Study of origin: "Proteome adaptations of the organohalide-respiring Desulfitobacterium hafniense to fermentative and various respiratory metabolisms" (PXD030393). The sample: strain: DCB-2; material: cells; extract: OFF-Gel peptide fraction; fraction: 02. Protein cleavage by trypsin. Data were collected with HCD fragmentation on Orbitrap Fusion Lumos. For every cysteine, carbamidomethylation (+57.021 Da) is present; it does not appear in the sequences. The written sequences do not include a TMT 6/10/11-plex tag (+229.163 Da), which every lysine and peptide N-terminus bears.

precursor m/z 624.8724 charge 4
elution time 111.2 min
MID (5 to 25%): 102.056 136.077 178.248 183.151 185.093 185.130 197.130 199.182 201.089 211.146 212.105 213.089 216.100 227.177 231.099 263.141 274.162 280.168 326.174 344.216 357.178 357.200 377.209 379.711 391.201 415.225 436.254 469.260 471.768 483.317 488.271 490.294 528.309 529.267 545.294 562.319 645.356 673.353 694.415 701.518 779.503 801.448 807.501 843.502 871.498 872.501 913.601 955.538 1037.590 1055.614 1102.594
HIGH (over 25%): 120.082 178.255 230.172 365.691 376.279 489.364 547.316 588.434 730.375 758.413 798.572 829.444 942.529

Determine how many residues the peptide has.
It has 20 residues.

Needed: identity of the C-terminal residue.
The residue is lysine (K).

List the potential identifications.
NSGGQGVILAESQIDPLVLK
How sure: high
Close rivals: none found

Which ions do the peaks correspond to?
730.375: b6
489.364: y2
829.444: b7
376.279: y1
798.572: y5
588.434: y3
942.529: b8
230.172: tag ion
801.448: a7
673.353: b5
913.601: y6
183.151: internal PL-CO
216.100: internal SQ
211.146: internal PL
545.294: b4
1055.614: b9
344.216: b1
701.518: y4
213.089: internal DP
201.089: internal AE
357.178: internal QID
326.174: internal IDP
488.271: b3
185.130: internal LA
227.177: internal IL
199.182: internal IL-CO
102.056: immonium E
185.093: internal DP-CO
645.356: a5

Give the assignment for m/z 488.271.
The identity of the m/z 488.271 peak is b3: the first 3 residues (NSG), charge 1+.

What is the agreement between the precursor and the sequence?
m/z calculated: 624.8664. Resulting error: +9.6 ppm.